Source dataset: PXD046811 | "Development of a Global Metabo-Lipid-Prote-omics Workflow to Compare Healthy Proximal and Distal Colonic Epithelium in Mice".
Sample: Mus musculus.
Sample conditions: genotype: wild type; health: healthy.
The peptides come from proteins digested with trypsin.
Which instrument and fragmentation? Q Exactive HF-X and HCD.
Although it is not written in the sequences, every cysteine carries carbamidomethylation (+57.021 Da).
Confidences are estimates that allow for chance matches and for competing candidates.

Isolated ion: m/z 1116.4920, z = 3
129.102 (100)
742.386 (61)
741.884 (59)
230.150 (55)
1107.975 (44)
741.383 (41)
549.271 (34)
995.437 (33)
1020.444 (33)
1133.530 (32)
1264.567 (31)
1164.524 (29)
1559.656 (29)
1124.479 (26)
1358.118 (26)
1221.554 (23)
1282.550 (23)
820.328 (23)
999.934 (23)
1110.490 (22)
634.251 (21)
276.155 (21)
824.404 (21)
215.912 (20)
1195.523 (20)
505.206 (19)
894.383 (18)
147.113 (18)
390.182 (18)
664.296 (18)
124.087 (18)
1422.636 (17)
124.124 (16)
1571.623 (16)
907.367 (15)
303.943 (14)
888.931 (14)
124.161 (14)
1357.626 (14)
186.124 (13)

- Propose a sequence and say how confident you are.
  TKCDEWSIISEGKIECESAETTEDCIEK 99%

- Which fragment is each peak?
  129.10 -> y1-18, 147.11 -> y1, 186.12 -> int(GK), 230.15 -> b2, 276.16 -> y2, 390.18 -> b3, 505.21 -> b4, 549.27 -> y4, 634.25 -> b5, 664.30 -> y5, 820.33 -> b6, 824.40 -> b14^2, 888.93 -> b15^2, 894.38 -> y7, 907.37 -> b7, 995.44 -> y8, 999.93 -> y17^2, 1020.44 -> b8, 1107.98 -> y19^2, 1110.49 -> precursor-18^3, 1124.48 -> y9, 1133.53 -> b9, 1164.52 -> y20^2, 1195.52 -> y10, 1264.57 -> y22^2, 1282.55 -> y11, 1357.63 -> y23^2, 1358.12 -> y23^2 iso1, 1559.66 -> y26^2, 1571.62 -> y13